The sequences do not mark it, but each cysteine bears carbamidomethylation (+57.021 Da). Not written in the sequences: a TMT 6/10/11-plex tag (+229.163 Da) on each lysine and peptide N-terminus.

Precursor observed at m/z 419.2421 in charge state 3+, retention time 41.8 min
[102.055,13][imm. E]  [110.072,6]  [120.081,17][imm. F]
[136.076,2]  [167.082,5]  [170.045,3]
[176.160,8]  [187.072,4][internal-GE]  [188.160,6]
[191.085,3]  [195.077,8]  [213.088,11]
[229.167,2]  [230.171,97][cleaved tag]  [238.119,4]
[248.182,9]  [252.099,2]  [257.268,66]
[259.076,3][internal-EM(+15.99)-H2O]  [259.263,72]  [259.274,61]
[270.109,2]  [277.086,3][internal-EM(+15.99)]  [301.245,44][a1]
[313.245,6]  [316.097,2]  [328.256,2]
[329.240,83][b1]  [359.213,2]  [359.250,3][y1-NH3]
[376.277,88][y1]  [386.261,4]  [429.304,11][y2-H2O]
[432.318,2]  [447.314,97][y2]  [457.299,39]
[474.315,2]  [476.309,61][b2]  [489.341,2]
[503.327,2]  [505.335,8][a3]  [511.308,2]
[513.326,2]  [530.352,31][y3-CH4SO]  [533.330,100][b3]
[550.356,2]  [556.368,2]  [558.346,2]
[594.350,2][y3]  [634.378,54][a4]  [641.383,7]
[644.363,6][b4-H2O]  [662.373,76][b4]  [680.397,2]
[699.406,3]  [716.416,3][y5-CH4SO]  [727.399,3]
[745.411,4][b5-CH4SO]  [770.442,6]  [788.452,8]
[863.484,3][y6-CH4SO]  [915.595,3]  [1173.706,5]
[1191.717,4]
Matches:
- VFGEM(+15.99)AK (99%)
Error: -0.3 ppm | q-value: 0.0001 | Protein match: Isoleucine--tRNA ligase (ileS, Q45477) | Location: 167-173 | Species: Bacillus subtilis | Observed mass: 1254.704 Da

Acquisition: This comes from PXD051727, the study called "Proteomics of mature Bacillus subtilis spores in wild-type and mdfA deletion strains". Sample species: Bacillus subtilis PY79. Experimental condition: strain: PY79; material: mature spores; extract: high pH reversed-phase peptide fraction; fraction: 5. The sample was digested using trypsin. Instrument for these spectra: Orbitrap Fusion.